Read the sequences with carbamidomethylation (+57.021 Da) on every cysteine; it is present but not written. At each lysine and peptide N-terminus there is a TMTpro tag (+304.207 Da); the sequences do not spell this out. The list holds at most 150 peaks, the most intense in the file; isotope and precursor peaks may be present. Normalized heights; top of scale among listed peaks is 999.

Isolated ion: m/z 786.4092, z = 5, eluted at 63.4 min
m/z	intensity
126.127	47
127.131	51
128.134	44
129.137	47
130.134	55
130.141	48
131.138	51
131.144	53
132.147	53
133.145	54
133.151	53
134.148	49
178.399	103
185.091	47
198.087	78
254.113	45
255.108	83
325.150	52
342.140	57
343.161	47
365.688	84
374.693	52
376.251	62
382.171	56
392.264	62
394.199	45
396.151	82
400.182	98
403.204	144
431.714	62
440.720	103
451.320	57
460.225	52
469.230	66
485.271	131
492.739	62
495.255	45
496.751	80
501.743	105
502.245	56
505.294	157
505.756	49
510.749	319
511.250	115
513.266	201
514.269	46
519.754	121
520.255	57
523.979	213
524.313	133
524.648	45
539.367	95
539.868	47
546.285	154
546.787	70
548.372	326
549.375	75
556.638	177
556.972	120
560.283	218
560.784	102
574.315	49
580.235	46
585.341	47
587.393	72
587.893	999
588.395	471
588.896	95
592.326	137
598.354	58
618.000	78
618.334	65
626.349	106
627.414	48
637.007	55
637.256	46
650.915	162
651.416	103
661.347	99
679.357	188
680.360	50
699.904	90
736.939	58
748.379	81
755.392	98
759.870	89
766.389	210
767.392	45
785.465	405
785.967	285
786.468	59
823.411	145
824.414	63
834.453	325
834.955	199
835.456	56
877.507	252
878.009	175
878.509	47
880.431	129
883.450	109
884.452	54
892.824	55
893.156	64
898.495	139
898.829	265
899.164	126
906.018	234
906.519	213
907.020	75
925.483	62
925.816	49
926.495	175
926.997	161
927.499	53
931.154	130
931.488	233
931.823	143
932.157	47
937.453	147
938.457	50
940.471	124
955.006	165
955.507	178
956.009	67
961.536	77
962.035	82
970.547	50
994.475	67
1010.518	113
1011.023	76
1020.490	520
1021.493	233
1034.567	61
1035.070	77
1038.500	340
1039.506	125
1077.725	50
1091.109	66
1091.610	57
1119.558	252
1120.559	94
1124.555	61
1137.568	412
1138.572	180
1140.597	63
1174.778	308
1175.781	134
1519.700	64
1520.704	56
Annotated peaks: 451.320 (y1 +K), 548.372 (y2 +P), 1077.725 (y4 +PK), 539.367 (y4^2), 1174.778 (y5 +P), 587.893 (y5^2), 392.264 (y5^3), 699.904 (y7^2 +GS[+79.9663]), 834.453 (y10^2 +PGD), 556.638 (y10^3), 926.495 (y12^2 +PS), 618.000 (y12^3), 955.006 (y13^2 +G), 637.007 (y13^3), 931.154 (y22^3), 376.251 (b1 +A), 505.294 (b2 +E), 592.326 (b3 +S), 679.357 (b4 +S), 766.389 (b5 +S), 823.411 (b6 +G), 880.431 (b7 +G), 937.453 (b8 +G), 1038.500 (b9 +T), 1137.568 (b10 +V), 650.915 (y7-H3PO4^2), 736.939 (y9-H3PO4^2), 877.507 (y12-H3PO4^2), 906.018 (y13-H3PO4^2), 1010.518 (y14-NH3^2), 1034.567 (y15-H3PO4^2), 1091.109 (y16-H3PO4^2), 574.315 (b3-H2O), 661.347 (b4-H2O), 748.379 (b5-H2O), 1020.490 (b9-H2O), 1119.558 (b10-H2O), 185.091 (internal PS), 343.161 (internal PSSA), 400.182 (internal PSSAG), 513.266 (internal PSSAGI), 627.414 (internal PPK), 126.127 (reporter ion), 127.131 (reporter ion), 128.134 (reporter ion), 129.137 (reporter ion), 130.134 (reporter ion), 130.141 (reporter ion), 131.138 (reporter ion), 131.144 (reporter ion), 132.147 (reporter ion), 133.145 (reporter ion), 133.151 (reporter ion), 134.148 (reporter ion), 514.269 (internal PSSAGI iso1), 539.868 (y4^2 iso1), 549.375 (y2 iso1), 556.972 (y10^3 iso1), 588.395 (y5^2 iso1), 588.896 (y5^2 iso2), 618.334 (y12^3 iso1), 651.416 (y7-H3PO4^2 iso1), 680.360 (b4 iso1), 767.392 (b5 iso1), 824.414 (b6 iso1), 834.955 (y10^2 iso1), 835.456 (y10^2 iso2), 878.009 (y12-H3PO4^2 iso1), 878.509 (y12-H3PO4^2 iso2), 906.519 (y13-H3PO4^2 iso1), 907.020 (y13-H3PO4^2 iso2), 926.997 (y12^2 iso1), 927.499 (y12^2 iso2), 931.488 (y22^3 iso1), 931.823 (y22^3 iso2), 932.157 (y22^3 iso3), 938.457 (b8 iso1), 955.507 (y13^2 iso1), 956.009 (y13^2 iso2), 1011.023 (y14-NH3^2 iso1), 1021.493 (b9-H2O iso1), 1035.070 (y15-H3PO4^2 iso1), 1039.506 (b9 iso1), 1091.610 (y16-H3PO4^2 iso1), 1120.559 (b10-H2O iso1), 1138.572 (b10 iso1), 1175.781 (y5 iso1)
Proposed sequence: AESSSGGGTVPSSAGILEQGPSPGDGS[+79.9663]PPKPK
Assignment confidence: 0.99
Chemical formula: C147[13C]21H275N38[15N]6O60P; Error: +0.3 ppm; Source protein: Rho GTPase-activating protein 17 (ARHGAP17, Q68EM7); Position in protein: 549-580; Species: Homo sapiens; Order taken from the database: P11-Q19, P21-S22, P23-D25, G26-S27, P29-K30

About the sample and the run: Organism of origin: Homo sapiens. Recorded for this sample: extract: phosphopeptide enrichment (Fe-NTA). The proteins were cleaved with trypsin. The fragmentation method was HCD, and the measurements were made on Orbitrap Fusion Lumos.